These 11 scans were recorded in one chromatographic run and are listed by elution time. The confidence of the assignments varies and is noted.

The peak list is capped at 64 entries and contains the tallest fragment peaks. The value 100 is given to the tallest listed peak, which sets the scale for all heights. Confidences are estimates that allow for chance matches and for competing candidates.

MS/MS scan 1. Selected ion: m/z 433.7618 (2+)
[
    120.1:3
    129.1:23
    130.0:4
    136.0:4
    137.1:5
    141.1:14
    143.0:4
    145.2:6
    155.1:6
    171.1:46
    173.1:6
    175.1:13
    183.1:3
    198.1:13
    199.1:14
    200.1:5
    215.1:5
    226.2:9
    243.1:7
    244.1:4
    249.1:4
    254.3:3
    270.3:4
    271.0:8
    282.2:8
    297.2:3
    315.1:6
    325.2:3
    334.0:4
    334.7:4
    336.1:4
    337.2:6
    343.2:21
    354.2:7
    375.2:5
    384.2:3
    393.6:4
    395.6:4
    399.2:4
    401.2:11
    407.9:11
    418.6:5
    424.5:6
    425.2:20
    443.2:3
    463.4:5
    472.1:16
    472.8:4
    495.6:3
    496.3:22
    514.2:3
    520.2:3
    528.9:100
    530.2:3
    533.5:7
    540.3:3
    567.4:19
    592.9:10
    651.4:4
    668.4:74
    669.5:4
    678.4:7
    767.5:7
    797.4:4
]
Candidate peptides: {"VVTAAAQAK(+8.01)": "confident, 99%"}
Modified residues: a heavy SILAC label on K9
Calculated mass: 865.5113 Da
Mass error: -2.6 ppm
Intensity explained: 42%
Species: Homo sapiens
Precursor neutral mass: 865.509 Da
Residues the ladder does not order: none
Peak identities:
155.1: y1
226.2: y2
354.2: y3
425.2: y4
496.3: y5
567.4: y6
668.4: y7
767.5: y8
199.1: b2
137.1: y1-H2O
337.2: y3-NH3
651.4: y7-NH3
282.2: b3-H2O
171.1: a2
343.2: a4
669.5: y7+i

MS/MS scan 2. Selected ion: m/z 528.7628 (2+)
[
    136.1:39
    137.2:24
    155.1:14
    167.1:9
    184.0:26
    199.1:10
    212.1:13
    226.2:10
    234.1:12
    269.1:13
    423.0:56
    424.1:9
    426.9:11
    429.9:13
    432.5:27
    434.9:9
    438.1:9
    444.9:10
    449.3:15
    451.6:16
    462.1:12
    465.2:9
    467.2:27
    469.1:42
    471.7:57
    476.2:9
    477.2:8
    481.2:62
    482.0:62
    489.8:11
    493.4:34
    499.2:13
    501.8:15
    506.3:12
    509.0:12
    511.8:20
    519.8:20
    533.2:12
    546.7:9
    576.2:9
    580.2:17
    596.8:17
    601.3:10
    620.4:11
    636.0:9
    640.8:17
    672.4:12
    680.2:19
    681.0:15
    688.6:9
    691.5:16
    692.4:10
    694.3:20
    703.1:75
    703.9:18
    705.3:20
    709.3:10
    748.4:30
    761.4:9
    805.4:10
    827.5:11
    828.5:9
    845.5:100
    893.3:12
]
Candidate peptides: {"NPPGASTYNK(+8.01)": "confident, 99%"}
Modified residues: a heavy SILAC label on K10
Calculated mass: 1055.5127 Da
Mass error: -1.6 ppm
Intensity explained: 31%
Species: Homo sapiens
Precursor neutral mass: 1055.511 Da
Residues the ladder does not order: none
Peak identities:
155.1: y1
269.1: y2
432.5: y3
533.2: y4
620.4: y5
691.5: y6
748.4: y7
845.5: y8
471.7: y9(2+)
212.1: b2
827.5: y8-H2O
506.3: b6-H2O
184.0: a2
519.8: parent-H2O(2+)
136.1: imm Y

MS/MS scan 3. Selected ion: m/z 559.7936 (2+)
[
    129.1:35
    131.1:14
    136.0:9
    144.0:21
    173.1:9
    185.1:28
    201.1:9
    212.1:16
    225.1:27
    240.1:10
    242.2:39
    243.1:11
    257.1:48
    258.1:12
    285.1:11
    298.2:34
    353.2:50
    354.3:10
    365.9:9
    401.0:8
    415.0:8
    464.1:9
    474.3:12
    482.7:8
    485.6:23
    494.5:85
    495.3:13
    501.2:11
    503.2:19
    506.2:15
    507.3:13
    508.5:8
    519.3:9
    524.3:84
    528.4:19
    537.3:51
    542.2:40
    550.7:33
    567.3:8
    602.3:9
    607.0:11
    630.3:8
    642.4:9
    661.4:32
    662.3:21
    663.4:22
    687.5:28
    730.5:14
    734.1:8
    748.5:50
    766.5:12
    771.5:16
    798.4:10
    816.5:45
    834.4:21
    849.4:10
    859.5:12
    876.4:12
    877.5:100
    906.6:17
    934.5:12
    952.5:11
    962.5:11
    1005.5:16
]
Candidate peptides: {"IQESHPELR(+10.01)": "confident, 99%"}
Modified residues: a heavy SILAC label on R9
Calculated mass: 1117.5755 Da
Mass error: -2.6 ppm
Intensity explained: 40%
Species: Homo sapiens
Precursor neutral mass: 1117.573 Da
Residues the ladder does not order: P6-E7
Peak identities:
185.1: y1
298.2: y2
524.3: y4
661.4: y5
748.5: y6
877.5: y7
1005.5: y8
503.2: y8(2+)
242.2: b2
934.5: b8
506.2: y4-H2O
225.1: b2-NH3
353.2: b3-H2O
567.3: a5
550.7: parent-H2O(2+)
354.3: b3-H2O+i

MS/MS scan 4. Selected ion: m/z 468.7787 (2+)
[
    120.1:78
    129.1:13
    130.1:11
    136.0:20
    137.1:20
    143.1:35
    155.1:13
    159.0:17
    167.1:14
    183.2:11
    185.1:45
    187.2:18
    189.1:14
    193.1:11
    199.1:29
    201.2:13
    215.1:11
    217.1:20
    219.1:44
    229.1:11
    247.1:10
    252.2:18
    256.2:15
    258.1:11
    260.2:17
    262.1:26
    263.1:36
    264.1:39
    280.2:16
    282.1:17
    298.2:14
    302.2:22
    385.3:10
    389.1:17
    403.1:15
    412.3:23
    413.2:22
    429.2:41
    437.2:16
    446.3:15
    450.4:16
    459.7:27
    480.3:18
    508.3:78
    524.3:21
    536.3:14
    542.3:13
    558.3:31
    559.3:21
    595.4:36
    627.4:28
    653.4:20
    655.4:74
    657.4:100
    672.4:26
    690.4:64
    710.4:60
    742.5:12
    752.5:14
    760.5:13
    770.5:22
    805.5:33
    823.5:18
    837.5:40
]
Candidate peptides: {"LR(+10.01)VEFPR(+10.01)": "confident, 99%"}
Modified residues: a heavy SILAC label on R2 and a heavy SILAC label on R7
Calculated mass: 935.5456 Da
Mass error: -2.9 ppm
Intensity explained: 38%
Precursor neutral mass: 935.543 Da
Residues the ladder does not order: none
Peak identities:
185.1: y1
282.1: y2
429.2: y3
558.3: y4
657.4: y5
823.5: y6
280.2: b2
508.3: b4
655.4: b5
752.5: b6
167.1: y1-H2O
264.1: y2-H2O
262.1: b2-H2O
252.2: a2
412.3: y3-NH3 or y6(2+)
120.1: imm F

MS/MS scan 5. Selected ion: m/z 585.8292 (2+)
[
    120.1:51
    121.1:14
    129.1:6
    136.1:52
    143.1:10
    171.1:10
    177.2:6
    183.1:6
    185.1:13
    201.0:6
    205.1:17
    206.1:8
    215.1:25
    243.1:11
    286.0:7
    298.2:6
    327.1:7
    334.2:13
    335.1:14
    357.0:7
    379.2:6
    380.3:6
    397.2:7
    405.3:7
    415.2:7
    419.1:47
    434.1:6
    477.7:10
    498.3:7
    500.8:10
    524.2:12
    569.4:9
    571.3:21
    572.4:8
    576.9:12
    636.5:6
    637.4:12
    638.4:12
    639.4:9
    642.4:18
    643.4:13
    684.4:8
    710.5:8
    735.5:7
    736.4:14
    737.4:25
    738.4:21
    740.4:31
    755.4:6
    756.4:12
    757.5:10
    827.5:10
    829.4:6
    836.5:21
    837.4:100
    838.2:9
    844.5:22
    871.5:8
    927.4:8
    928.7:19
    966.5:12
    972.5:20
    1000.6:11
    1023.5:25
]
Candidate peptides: {"VVQSMTQLVR(+10.01)": "likely, 65%", "something unlisted": "unlikely, 35%"}
Precursor neutral mass: 1169.644 Da
Peak identities:
185.1: y1
844.5: y7
972.5: y8
327.1: b3
380.3: y3-NH3
740.4: y6-NH3
756.4: b7-H2O
171.1: a2
576.9: parent-H2O(2+)

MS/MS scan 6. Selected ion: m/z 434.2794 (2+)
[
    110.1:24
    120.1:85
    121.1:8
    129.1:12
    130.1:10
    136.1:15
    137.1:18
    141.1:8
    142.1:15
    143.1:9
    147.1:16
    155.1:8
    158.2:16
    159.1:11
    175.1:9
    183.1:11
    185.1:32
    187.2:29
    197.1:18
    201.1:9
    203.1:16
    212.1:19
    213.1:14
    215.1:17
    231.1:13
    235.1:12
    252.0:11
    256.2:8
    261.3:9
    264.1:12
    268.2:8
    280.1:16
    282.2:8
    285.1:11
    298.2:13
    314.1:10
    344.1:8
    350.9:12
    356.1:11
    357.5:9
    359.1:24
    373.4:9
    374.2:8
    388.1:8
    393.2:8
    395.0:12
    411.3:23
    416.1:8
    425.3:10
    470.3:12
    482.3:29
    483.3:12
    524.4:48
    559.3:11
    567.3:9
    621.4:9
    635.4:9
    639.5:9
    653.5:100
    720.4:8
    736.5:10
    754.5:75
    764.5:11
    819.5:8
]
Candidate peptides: {"LTELLLR(+10.01)": "confident, 99%"}
Modified residues: a heavy SILAC label on R7
Calculated mass: 866.5465 Da
Mass error: -2.6 ppm
Intensity explained: 36%
Precursor neutral mass: 866.544 Da
Residues the ladder does not order: none
Peak identities:
185.1: y1
298.2: y2
411.3: y3
524.4: y4
653.5: y5
754.5: y6
215.1: b2
344.1: b3
635.4: y5-H2O
197.1: b2-H2O
187.2: a2
425.3: parent-H2O(2+)

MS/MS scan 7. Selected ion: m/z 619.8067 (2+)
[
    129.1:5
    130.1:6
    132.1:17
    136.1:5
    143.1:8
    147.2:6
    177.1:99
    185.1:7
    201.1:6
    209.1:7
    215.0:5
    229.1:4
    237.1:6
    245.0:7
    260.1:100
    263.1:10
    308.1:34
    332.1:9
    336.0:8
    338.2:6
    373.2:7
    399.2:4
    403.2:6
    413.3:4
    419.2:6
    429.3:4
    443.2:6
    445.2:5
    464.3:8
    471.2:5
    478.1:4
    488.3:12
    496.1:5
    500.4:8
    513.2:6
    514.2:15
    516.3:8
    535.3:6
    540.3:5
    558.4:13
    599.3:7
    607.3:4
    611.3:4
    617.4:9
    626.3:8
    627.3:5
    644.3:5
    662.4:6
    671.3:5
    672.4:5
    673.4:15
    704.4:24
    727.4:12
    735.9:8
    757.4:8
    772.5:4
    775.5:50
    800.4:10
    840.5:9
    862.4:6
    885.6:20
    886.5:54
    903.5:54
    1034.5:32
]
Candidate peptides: {"(+57.02)-FMQASEDLLK": "probable, 85%", "something unlisted": "unlikely, 15%"}
Modified residues: carbamidomethylation on the N-terminus
Calculated mass: 1237.6013 Da
Mass error: -2.0 ppm
Intensity explained: 58%
Precursor neutral mass: 1237.599 Da
Residues the ladder does not order: none
Peak identities:
147.2: y1
260.1: y2
373.2: y3
488.3: y4
617.4: y5
704.4: y6
775.5: y7
903.5: y8
1034.5: y9
336.0: b2
464.3: b3
535.3: b4
129.1: y1-H2O
130.1: y1-NH3
599.3: y5-H2O
757.4: y7-H2O
885.6: y8-H2O
177.1: a1
308.1: a2

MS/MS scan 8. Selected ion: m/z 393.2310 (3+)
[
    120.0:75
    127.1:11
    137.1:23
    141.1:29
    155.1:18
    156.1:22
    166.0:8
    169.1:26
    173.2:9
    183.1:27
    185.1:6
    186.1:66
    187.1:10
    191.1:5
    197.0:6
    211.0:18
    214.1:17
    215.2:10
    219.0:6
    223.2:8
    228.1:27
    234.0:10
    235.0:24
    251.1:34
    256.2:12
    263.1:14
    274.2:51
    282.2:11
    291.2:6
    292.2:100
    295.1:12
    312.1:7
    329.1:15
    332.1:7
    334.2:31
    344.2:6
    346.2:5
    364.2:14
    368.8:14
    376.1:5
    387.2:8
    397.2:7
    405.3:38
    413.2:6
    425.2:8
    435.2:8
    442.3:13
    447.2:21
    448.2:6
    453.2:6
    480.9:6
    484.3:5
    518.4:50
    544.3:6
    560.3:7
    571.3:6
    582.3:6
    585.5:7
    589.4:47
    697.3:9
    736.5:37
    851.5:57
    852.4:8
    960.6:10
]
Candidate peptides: {"LNVDFALIHK(+8.01)": "confident, 99%"}
Modified residues: a heavy SILAC label on K10
Calculated mass: 1176.6746 Da
Mass error: -2.9 ppm
Intensity explained: 50%
Precursor neutral mass: 1176.671 Da
Residues the ladder does not order: L1-N2
Peak identities:
155.1: y1
292.2: y2
405.3: y3
518.4: y4
589.4: y5
736.5: y6
368.8: y6(2+)
851.5: y7
228.1: b2
442.3: b4
137.1: y1-H2O
274.2: y2-H2O
211.0: b2-NH3
425.2: b4-NH3
295.1: b5(2+) or y5(2+)
120.0: imm F
852.4: y7+i

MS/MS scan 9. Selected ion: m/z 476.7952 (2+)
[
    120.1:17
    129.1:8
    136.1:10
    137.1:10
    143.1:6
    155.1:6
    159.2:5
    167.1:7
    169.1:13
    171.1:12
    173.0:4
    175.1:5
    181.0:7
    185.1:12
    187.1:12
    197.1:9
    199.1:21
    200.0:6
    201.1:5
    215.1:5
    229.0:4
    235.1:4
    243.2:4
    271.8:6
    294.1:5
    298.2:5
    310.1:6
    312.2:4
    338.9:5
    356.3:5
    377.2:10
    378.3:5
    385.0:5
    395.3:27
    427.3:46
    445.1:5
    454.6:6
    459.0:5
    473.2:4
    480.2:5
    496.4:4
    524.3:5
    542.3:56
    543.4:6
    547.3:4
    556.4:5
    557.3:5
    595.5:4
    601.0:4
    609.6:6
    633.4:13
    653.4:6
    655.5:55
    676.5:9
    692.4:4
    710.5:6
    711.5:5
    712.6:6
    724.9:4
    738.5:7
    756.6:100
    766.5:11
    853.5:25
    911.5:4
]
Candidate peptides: {"VPTIFPLR(+10.01)": "confident, 99%"}
Modified residues: a heavy SILAC label on R8
Calculated mass: 951.5781 Da
Mass error: -2.4 ppm
Intensity explained: 55%
Species: Homo sapiens
Precursor neutral mass: 951.576 Da
Residues the ladder does not order: P6-L7
Peak identities:
185.1: y1
395.3: y3
542.3: y4
655.5: y5
756.6: y6
853.5: y7
427.3: y7(2+)
197.1: b2
377.2: y3-H2O
524.3: y4-H2O
738.5: y6-H2O
169.1: a2
120.1: imm F
543.4: y4+i

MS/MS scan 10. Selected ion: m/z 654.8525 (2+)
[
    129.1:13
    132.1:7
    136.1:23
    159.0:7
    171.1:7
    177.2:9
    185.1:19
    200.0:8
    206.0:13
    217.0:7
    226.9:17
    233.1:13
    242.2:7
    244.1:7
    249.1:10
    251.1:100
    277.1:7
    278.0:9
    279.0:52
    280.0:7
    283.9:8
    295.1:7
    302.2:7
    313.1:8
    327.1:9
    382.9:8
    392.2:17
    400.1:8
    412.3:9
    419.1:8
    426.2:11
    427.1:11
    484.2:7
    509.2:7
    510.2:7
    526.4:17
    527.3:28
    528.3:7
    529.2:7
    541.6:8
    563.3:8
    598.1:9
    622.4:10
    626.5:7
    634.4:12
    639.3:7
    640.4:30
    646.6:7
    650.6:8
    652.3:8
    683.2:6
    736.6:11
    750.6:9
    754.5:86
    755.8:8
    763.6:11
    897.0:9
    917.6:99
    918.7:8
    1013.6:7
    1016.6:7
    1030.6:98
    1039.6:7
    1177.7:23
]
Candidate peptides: {"MFLYNLTLQR(+10.01)": "confident, 99%"}
Modified residues: a heavy SILAC label on R10
Calculated mass: 1307.6935 Da
Mass error: -2.4 ppm
Intensity explained: 63%
Species: Homo sapiens
Precursor neutral mass: 1307.690 Da
Residues the ladder does not order: none
Peak identities:
185.1: y1
313.1: y2
426.2: y3
527.3: y4
640.4: y5
754.5: y6
917.6: y7
1030.6: y8
1177.7: y9
279.0: b2
392.2: b3
295.1: y2-H2O
509.2: y4-H2O
622.4: y5-H2O
1013.6: y8-NH3
652.3: b5-NH3
251.1: a2
136.1: imm Y
528.3: y4+i
918.7: y7+i

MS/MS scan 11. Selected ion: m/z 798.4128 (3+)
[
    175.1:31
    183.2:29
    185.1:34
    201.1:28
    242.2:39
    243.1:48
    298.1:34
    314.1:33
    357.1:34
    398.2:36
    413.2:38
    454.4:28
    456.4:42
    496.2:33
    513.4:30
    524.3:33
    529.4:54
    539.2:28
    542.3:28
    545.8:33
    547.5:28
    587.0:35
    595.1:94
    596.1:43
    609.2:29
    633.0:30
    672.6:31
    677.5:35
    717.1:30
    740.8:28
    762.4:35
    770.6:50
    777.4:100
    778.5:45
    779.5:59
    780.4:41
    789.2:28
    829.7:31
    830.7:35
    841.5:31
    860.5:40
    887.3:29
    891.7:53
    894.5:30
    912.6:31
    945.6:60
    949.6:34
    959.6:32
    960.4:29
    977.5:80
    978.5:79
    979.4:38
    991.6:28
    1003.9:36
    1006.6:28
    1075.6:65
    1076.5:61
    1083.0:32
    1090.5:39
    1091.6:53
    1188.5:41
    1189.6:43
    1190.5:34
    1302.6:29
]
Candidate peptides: {"HLDQTTDTYLLLSLTC(+57.02)DLLR isolated at M+2": "confident, 99%"}
Modified residues: carbamidomethylation on C16
Calculated mass: 2390.2152 Da
Intensity explained: 24%
Species: Homo sapiens
Precursor neutral mass: 2392.217 Da (M+2 peak)
Residues the ladder does not order: H1-Q4, T6-T8, S13-L14, T15-D17
Peak identities:
175.1: y1
201.1: y3(2+)
777.4: y6
977.5: y8
1090.5: y9
740.8: y12(2+)
949.6: y16(2+)
298.1: b5(2+)
1075.6: b9
1188.5: b10
595.1: b10(2+) or b5
778.5: y6+i

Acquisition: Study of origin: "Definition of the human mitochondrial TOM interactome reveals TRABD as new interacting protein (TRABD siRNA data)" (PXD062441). Material from Homo sapiens was analysed. The sample: strain: HEK293 Flp-In T-REx; material: whole cell lysate; medium: SILAC DMEM high glucose with 10% dialyzed FBS; time: 72 h after siRNA transfection; silac mix: TRABD siRNA versus non-targeting siRNA. Protein digestion was performed with trypsin. Mass spectrometer Orbitrap Ascend, fragmentation HCD. Fragment tolerance: 0.5 m/z.